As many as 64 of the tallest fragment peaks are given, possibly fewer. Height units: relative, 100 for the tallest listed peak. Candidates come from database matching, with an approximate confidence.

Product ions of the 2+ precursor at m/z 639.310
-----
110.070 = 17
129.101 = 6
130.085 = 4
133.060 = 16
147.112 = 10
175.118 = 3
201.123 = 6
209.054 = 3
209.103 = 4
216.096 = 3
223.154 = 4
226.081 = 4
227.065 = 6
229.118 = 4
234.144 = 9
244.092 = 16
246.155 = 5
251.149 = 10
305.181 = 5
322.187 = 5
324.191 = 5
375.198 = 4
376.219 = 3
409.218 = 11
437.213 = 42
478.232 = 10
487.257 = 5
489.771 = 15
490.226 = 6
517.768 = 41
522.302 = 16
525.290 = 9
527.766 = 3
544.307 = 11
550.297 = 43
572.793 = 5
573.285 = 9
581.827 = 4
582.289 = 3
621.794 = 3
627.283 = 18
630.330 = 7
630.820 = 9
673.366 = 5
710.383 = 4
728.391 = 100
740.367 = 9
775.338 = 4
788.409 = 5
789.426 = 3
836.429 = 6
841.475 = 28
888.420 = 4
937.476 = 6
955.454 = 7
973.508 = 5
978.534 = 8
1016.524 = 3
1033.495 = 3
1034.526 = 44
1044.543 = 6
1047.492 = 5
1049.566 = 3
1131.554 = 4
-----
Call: DQPTYHEFLK
Probability: 99%
PTMs: none
Molecular formula: C59H84N14O18
Explained intensity: 28%
Backbone bonds with an ion: 5 of 9
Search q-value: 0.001
Precursor neutral mass: 1276.605 Da
Order not fixed by the main ion series: D1-Q2, H6-L9
Annotation: [(110.070, "immonium H"), (129.101, "y1-H2O"), (130.085, "y1-NH3"), (147.112, "y1"), (216.096, "a2"), (226.081, "b2-H2O"), (227.065, "b2-NH3"), (244.092, "b2"), (490.226, "internal QPTY"), (517.768, "y8 2+"), (572.793, "y9-H2O 2+"), (573.285, "y9-NH3 2+"), (673.366, "y5"), (775.338, "internal PTYHEF"), (836.429, "y6"), (937.476, "y7"), (1016.524, "y8-H2O"), (1034.526, "y8")]

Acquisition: The study's record names Yarrowia lipolytica and Rhodotorula toruloides. Sample details: strain: IFO0880; material: cells; method: label-free data-dependent acquisition, Orbitrap Fusion Lumos. Protein cleavage by trypsin. Fragmentation | HCD.